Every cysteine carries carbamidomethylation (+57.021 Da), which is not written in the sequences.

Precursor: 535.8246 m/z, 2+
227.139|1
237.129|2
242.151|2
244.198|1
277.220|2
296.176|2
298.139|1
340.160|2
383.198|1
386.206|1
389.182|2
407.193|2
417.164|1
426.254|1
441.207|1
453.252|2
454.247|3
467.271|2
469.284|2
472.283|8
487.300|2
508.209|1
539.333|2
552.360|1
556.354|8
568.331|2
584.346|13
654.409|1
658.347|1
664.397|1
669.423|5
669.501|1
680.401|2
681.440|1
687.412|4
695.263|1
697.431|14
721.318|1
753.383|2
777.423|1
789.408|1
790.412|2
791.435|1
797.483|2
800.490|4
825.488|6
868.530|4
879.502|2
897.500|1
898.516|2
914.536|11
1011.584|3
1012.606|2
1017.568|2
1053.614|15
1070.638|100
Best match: RNLSLLQAR (confidence 99%)
Modifications: none
Theoretical neutral mass: 1069.6356 Da
Matched intensity: 65%
Bonds covered: 6 of 8
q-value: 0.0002
Protein match: Outer membrane protein TolC (tolC, P02930)
Location: 241-249
Protein's organism: Escherichia coli
Precursor neutral mass: 1069.635 Da
Assignments: b4-H2O at 453.252, y4-H2O at 469.284, y4 at 487.300, a5 at 556.354, b5 at 584.346, b6-NH3 at 680.401, y6 at 687.412, b6 at 697.431, y7 at 800.490, b7 at 825.488, b8-NH3 at 879.502, y8-NH3 at 897.500, y8 at 914.536, parent at 1070.638

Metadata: Organism(s): Escherichia coli. The protein sample was treated with trypsin for digestion. Instrument | timsTOF Pro.